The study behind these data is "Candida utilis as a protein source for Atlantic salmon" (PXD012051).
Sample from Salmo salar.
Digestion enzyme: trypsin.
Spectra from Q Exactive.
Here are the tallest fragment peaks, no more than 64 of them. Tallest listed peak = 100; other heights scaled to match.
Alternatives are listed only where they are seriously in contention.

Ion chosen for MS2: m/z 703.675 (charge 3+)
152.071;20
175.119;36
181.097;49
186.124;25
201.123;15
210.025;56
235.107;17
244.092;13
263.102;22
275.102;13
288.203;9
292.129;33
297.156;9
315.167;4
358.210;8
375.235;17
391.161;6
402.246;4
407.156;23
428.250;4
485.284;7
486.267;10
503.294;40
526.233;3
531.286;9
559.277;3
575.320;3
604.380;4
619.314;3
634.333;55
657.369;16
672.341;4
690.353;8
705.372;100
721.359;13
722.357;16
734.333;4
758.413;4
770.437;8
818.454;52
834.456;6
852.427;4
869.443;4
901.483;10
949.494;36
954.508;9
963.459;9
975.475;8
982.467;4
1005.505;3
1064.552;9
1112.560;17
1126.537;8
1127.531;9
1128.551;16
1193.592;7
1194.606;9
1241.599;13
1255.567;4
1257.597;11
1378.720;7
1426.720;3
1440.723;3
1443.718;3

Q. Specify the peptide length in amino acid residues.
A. It contains 17 residues.

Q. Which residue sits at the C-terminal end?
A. That is arginine (R).

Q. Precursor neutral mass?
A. Mass (neutral) 2108.003 Da, computed as (m/z − 1.00728) × 3.

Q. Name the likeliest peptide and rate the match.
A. YQDFLGKEYM(ox)IAMQSLR
Estimated probability: 99%

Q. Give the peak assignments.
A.
175.119,y1
186.124,GK internal
201.123,SL internal
235.107,DF-CO internal
244.092,QD internal
263.102,DF internal
275.102,b2-NH3
288.203,y2
292.129,b2
297.156,GKE-H2O internal
315.167,GKE internal
358.210,y3-NH3
375.235,y3
391.161,QDF internal
407.156,b3
428.250,LGKE internal
485.284,y4-H2O
486.267,y4-NH3
503.294,y4
634.333,y5
705.372,y6
818.454,y7
852.427,b7
963.459,b8-H2O
1064.552,y9-CH4SO
1128.551,y9
1193.592,y10-CH4SO
1257.597,y10
1378.720,y12-CH4SO

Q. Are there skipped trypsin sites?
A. It contains 1, located after K7.